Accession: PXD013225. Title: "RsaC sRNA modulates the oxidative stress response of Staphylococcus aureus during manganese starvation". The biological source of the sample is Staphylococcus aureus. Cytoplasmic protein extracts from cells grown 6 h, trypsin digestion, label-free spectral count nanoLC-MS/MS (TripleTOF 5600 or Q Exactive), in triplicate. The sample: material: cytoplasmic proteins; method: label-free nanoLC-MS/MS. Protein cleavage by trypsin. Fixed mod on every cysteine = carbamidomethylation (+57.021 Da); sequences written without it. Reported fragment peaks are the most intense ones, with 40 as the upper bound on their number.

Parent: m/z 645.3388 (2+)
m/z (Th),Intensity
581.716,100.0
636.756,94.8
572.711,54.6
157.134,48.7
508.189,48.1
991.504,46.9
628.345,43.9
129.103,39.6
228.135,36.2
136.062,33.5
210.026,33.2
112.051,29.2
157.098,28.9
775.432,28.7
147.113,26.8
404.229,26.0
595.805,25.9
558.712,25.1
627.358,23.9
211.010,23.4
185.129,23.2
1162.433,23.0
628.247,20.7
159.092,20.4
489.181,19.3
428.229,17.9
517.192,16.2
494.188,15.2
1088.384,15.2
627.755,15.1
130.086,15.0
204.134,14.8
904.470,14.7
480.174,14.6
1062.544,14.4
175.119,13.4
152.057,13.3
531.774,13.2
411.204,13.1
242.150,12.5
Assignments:
175.12 y1
775.43 y6
904.47 y7
991.50 y8
1062.54 y9
531.77 y9^2
595.81 y11^2
157.10 b2
228.14 b3
129.10 a2
Shortlist:
1) VGAASETELKER - 99%
Modifications: none
Molecular formula: C53H92N16O21
Precursor mass error: +0.6 ppm
Explained intensity: 23%
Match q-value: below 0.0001
Order not fixed by the main ion series: T7-E11